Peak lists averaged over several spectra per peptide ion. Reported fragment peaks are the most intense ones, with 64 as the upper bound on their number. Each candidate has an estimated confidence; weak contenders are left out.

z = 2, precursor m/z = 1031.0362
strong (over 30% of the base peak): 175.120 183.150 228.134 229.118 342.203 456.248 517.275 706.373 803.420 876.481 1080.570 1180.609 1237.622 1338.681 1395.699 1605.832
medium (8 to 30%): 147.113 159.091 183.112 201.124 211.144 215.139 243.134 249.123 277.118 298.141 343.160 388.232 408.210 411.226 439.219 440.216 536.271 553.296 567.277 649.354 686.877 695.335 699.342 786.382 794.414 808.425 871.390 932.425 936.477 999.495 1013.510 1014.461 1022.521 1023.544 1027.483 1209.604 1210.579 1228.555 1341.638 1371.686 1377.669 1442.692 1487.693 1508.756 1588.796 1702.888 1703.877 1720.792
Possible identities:
  LDLNPIGTGPFQLQQYQ(+0.98)K: high
  LDLNPIGTGPFQLQQ(+0.98)YQK: very low
Modified residues: deamidation on Q17 | Molecular formula: C94H145N23O29 | Calculated mass: 2060.0579 Da | Explained intensity: 62% | Bond coverage: 14 of 17 | Source protein: Dipeptide-binding protein (dppA, P23847) | Residues: 203-220 | Organism: Escherichia coli
Peak assignments for the first candidate: y1 = 147.113 | internal-PI-28 = 183.150 | a2 = 201.124 | internal-PI = 211.144 | internal-LN = 228.134 | b2 = 229.118 | b3 = 342.203 | internal-DLN = 343.160 | y3 = 439.219 | internal-DLNP = 440.216 | b4 = 456.248 | internal-FQLQ = 517.275 | b5-17 = 536.271 | b5 = 553.296 | y4 = 567.277 | b6-17 = 649.354 | y5 = 695.335 | b7-17 = 706.373 | y14-18^2 = 794.414 | y14^2 = 803.420 | y6 = 808.425 | y7 = 936.477 | precursor-17^2 = 1022.521 | y9 = 1180.609 | y10 = 1237.622 | y11 = 1338.681 | y12-18 = 1377.669 | y12 = 1395.699 | y13 = 1508.756 | y14-17 = 1588.796 | y14 = 1605.832

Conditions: The sample material stems from Escherichia coli. Fragmentation | HCD.